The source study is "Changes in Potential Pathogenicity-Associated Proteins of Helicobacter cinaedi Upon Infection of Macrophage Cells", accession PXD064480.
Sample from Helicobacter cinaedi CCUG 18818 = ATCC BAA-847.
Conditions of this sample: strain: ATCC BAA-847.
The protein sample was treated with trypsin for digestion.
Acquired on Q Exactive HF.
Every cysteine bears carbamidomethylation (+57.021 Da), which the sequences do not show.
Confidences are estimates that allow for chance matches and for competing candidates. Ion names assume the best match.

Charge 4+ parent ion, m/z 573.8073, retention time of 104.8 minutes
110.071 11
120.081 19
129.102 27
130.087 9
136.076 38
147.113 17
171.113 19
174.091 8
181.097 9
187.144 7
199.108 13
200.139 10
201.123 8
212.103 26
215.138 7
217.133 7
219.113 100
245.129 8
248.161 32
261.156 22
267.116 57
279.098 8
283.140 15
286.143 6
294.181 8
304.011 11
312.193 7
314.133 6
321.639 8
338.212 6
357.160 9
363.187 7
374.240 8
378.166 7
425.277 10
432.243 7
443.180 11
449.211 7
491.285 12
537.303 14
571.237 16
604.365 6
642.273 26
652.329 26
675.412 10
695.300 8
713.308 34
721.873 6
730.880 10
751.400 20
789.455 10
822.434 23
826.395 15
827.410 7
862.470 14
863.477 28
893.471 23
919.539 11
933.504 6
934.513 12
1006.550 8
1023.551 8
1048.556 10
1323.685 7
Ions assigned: 147.113 (y1+ +K) | 248.161 (y2+ +T) | 363.187 (y3+ +D) | 491.285 (y4+ +K) | 604.365 (y5+ +I) | 675.412 (y6+ +A) | 789.455 (y7+ +N) | 1023.551 (y9+ +SF) | 1323.685 (y12+ +TAQ) | 730.880 (y13++ +H) | 129.102 (y1-H2O+) | 130.087 (y1-NH3+) | 721.873 (y13-H2O++) | 267.116 (a2+) | 294.181 (internal PTL-H2O) | 312.193 (internal PTL) | 425.277 (internal PTLL) | 110.071 (imm H) | 120.081 (imm F) | 136.076 (imm Y)
Sequence: YMPTLLLHTAQSFNAIKDTK (confident)
Precursor error: +0.7 ppm | Protein match: Periplasmic protein (HCBAA847_1321, A0AAI8MNI8) | Neutral mass: 2291.200 Da